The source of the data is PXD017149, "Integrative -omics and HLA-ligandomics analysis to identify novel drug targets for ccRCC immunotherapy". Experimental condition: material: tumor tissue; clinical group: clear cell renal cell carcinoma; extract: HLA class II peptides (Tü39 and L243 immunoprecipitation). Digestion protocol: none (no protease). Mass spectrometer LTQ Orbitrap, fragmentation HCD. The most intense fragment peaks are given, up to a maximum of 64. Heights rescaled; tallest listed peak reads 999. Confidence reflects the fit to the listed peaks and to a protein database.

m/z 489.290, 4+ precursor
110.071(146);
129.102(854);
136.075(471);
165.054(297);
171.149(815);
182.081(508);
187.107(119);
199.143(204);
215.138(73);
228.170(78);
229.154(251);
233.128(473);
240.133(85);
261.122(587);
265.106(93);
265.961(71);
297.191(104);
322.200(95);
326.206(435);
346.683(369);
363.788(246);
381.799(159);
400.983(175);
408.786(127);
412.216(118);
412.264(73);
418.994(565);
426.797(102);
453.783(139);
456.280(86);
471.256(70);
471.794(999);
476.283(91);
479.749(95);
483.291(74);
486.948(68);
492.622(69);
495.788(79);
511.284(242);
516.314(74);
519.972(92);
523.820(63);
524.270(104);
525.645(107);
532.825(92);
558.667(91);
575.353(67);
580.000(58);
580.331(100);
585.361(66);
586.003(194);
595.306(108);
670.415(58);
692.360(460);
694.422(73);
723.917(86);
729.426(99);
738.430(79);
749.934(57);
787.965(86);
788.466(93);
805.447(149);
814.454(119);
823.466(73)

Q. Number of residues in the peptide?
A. It has 17 residues.

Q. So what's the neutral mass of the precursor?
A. A neutral mass of 1953.131 Da follows from (m/z − 1.00728) × 4.

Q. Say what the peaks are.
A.
- y1 +Y, 182.081
- y4 +KDV, 524.270
- y5 +A, 595.306
- y6 +P, 692.360
- y6++, 346.683
- y7 +L, 805.447
- y13++, 749.934
- y14++ +E, 814.454
- y15+++ +K, 586.003
- b2 +VV, 199.143
- b4 +KE, 456.280
- b6 +IT, 670.415
- b10++, 575.353
- b15+++, 558.667
- a2, 171.149
- PAK internal, 297.191
- PAKD internal, 412.216
- PAKDV internal, 511.284
- immonium H, 110.071
- immonium Y, 136.075

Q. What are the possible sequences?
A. VVKEITIHTKLPAKDVY
Assignment confidence: 99%

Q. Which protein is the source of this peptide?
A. Podocalyxin (PODXL, O00592), residues 409 to 425.

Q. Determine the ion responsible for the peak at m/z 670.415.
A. m/z: 670.415 | Ion: b6 | Description: the first 6 residues (VVKEIT), charge 1+

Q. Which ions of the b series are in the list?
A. b2, b4, b6, b10 and b15.